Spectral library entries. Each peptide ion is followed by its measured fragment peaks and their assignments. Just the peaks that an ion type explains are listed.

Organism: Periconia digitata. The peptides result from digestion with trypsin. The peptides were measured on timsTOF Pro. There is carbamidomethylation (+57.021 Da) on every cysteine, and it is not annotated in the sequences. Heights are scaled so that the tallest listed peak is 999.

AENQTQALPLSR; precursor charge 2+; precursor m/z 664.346
1327.6830[999] <p>
784.4730[405] <y7>
885.5110[378] <y8>
472.2830[257] <y4>
656.4030[216] <y6>
585.3730[182] <y5>
1109.5920[97] <y10-H2O>
1013.5680[64] <y9>
856.4010[46] <b8>
564.3130[46] <y10++>
544.2300[44] <b5>
726.3030[36] <b7-NH3>
Certainty: almost certain

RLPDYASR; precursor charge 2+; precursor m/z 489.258
977.5020[999] <p>
708.3250[130] <y6>
496.2490[77] <y4>
482.2650[66] <b4>
821.4150[35] <y7>
716.3610[33] <b6>
480.7480[28] <p-NH3++>
645.3300[18] <b5>
688.3680[16] <a6>
Certainty: almost certain

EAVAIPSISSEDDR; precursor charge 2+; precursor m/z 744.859
1005.4430[999] <y9>
484.2710[129] <b5>
371.1870[126] <b4>
1189.5580[77] <y11>
503.2220[63] <y9++>
708.2770[54] <y6>
1118.5260[50] <y10>
385.2030[40] <int(PSIS)>
456.2750[34] <a5>
987.4390[32] <y9-H2O>
300.1520[26] <b3>
908.3980[19] <y8>
290.1490[12] <y2>
821.3500[10] <y7>
466.2630[10] <b5-H2O>
Certainty: almost certain